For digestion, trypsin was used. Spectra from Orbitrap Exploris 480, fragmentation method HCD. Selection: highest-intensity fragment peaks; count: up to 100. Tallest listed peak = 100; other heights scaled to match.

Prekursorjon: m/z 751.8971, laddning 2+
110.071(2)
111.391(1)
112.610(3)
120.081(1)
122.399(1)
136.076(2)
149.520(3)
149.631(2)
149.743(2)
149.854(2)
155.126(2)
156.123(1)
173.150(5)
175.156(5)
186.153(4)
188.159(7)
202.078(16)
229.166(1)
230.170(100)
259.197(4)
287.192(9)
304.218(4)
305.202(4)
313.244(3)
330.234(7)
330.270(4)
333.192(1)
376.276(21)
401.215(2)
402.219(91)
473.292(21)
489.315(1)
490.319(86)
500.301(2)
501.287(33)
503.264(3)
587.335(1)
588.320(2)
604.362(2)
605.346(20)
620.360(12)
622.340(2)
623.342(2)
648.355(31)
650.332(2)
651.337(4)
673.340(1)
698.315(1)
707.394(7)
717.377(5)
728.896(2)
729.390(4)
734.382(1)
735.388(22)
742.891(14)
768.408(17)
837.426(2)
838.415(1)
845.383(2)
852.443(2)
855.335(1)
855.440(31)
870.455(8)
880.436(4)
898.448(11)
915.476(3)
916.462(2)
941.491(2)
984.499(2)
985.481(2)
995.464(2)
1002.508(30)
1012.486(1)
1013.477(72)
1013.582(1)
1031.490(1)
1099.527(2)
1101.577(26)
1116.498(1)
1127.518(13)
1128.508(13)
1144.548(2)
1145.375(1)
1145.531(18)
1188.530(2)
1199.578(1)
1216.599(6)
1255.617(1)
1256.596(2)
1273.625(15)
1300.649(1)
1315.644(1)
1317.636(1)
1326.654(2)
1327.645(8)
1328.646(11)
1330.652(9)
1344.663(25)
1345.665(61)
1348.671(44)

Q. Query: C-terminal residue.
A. Residue: lysine (K).

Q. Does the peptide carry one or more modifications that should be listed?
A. Yes. What should be reported: a TMT 6/10/11-plex tag on the N-terminus and a TMT 6/10/11-plex tag on K9.

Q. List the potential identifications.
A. (+229.16)-GDVFSYDNK(+229.16) - 99%

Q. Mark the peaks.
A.
230.170	tag ion
402.219	b2
490.319	y2
1013.477	b7
501.287	b3
855.440	y5
648.355	b4
1002.508	y6
1101.577	y7
735.388	b5
473.292	a3
376.276	y1
605.346	y3
768.408	y4
742.891	parent-H2O^2+
1127.518	b8
620.360	a4
898.448	b6
287.192	b1
870.455	a6
707.394	a5
1216.599	y8
717.377	b5-H2O
880.436	b6-H2O
259.197	a1
1099.527	a8
136.076	Imm-Y
588.320	y3-NH3
837.426	y5-H2O
985.481	y6-NH3
984.499	y6-H2O
995.464	b7-H2O
120.081	Imm-F
587.335	y3-H2O
1199.578	y8-NH3
838.415	y5-NH3

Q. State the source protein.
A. Glutamate--tRNA ligase (gltX, A0AAD1DV95, Chryseobacterium indologenes), residues 125 to 133 (not unique: other genes encoding it, 1).

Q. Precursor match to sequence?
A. From the calculated m/z, 751.8982, an error of -1.5 ppm follows.